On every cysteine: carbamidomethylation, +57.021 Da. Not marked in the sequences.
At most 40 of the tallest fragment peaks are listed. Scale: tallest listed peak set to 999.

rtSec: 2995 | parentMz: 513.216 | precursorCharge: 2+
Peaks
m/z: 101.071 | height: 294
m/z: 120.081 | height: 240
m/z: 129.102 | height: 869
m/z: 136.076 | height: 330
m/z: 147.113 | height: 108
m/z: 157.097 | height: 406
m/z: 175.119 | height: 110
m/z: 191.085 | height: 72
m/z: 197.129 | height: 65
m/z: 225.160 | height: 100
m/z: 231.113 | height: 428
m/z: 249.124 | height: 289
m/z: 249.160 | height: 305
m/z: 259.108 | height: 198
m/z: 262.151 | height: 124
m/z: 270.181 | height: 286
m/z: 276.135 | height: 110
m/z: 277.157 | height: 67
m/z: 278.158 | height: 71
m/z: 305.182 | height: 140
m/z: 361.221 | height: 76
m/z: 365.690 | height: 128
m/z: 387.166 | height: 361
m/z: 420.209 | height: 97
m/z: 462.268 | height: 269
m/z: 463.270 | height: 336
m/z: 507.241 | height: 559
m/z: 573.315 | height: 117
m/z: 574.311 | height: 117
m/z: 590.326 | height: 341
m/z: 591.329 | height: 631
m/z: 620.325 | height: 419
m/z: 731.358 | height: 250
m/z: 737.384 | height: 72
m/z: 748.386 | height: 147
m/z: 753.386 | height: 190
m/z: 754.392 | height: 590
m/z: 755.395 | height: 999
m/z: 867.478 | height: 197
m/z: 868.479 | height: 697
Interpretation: SMMSPMADR, tentative, 60%
Identified fragments: 175.119 y1 | 191.085 a2
Probably co-isolated: EFQLSDSAK/2 at m/z 512.75, with 147.113 y1 | 305.182 y3 | 420.209 y4 | 507.241 y5 | 620.325 y6 | 748.386 y7

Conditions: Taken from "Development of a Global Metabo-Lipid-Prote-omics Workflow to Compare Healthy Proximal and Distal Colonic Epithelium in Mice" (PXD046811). Species sampled: Mus musculus. Sample conditions: genotype: wild type; health: healthy. Cleavage enzyme: trypsin. Acquisition details: instrument Q Exactive HF-X, fragmentation HCD.